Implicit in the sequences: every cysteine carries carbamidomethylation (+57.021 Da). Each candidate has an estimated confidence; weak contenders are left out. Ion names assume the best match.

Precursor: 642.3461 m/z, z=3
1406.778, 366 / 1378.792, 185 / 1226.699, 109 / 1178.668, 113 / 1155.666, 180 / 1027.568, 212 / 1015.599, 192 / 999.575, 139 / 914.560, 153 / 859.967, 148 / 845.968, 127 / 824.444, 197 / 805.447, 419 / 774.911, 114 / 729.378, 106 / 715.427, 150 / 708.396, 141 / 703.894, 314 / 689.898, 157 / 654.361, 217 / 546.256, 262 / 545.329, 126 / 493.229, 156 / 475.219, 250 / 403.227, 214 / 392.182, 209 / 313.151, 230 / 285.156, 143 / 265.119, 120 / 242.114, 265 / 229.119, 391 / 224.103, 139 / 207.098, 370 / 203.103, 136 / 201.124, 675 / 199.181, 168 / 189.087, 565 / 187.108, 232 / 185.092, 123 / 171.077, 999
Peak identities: y2 (207.098) | b2 (229.119) | b3 (392.182) | b4 (493.229) | b12(2+) (654.361) | b13 (1406.778) | b13(2+) (703.894) | b16(2+) (824.444) | b17(2+) (859.967) | y2-H2O (189.087) | b4-H2O (475.219) | b5-H2O (546.256) | a2 (201.124) | a13 (1378.792) | internal PS (185.092) | internal PSG-H2O (224.103) | internal PSG (242.114) | internal YT (265.119) | internal PSGA (313.151)
Best hit: DLYTAKGLFRAAVPSGAST, probability 90%
Modifications: none | Mass error: +5.7 ppm | Share of listed intensity explained: 54% | Bonds covered: 7 of 18 | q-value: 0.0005

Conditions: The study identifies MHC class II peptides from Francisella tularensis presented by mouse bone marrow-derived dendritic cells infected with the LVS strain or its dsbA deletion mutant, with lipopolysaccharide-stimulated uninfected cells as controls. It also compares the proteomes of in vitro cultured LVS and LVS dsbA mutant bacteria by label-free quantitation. MHC-II (I-Ab) complexes were immunoprecipitated with Y-3P antibody, acid-eluted and cleaned by SCX and C18 solid-phase extraction. Bacterial pellets were lysed in SDC and digested with Lys-C/trypsin. Nano-LC C18 reversed phase with positive-mode HCD DDA on a Q Exactive. Enzyme: none (no digestion step). Which instrument? Q Exactive.